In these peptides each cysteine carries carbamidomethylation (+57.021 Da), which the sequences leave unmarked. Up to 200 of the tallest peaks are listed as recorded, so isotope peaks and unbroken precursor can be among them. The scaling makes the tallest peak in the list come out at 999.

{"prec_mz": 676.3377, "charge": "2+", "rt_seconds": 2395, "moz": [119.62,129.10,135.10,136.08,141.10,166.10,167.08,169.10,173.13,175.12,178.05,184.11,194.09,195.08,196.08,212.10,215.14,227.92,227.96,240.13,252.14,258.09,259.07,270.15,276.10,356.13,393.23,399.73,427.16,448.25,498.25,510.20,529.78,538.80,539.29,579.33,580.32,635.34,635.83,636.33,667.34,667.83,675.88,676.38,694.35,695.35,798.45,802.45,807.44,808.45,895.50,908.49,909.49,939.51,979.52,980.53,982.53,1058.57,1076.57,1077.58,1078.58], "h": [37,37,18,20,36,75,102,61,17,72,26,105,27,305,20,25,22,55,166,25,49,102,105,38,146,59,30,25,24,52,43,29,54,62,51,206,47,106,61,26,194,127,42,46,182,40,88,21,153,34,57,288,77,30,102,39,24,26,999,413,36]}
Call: QM[+15.9949]PATIDSVFAR (prob. 99%)
Elemental formula: C58H94N16O19S; Mass error: +0.5 ppm; Share of listed intensity explained: 69%; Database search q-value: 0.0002; Precursor neutral mass: 1350.661 Da
Assigned peaks:
141.10 internal PA-CO
169.10 internal PA
175.12 y1
212.10 b2-CH4SO
215.14 internal TI
252.14 internal PAT-H2O
258.09 b2-H2O
259.07 b2-NH3
270.15 internal PAT
276.10 b2
356.13 b3-NH3
393.23 y3
427.16 b4-NH3
498.25 internal PATID
529.78 y10-H2O(2+)
538.80 y10(2+)
539.29 y10(2+) 13C
579.33 y5
667.34 p-H2O(2+)
667.83 p-NH3(2+)
694.35 y6
695.35 y6 13C
807.44 y7
808.45 y7 13C
908.49 y8
909.49 y8 13C
979.52 y9
1058.57 y10-H2O
1076.57 y10
1077.58 y10 13C
1078.58 y10 13C2

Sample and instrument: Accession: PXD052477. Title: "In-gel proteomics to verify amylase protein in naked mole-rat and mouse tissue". Species in the dataset: Mus musculus and Heterocephalus glaber. Sample details: extract: in-gel tryptic digest. Protease used: trypsin. Data were collected with HCD fragmentation on Orbitrap Exploris 480.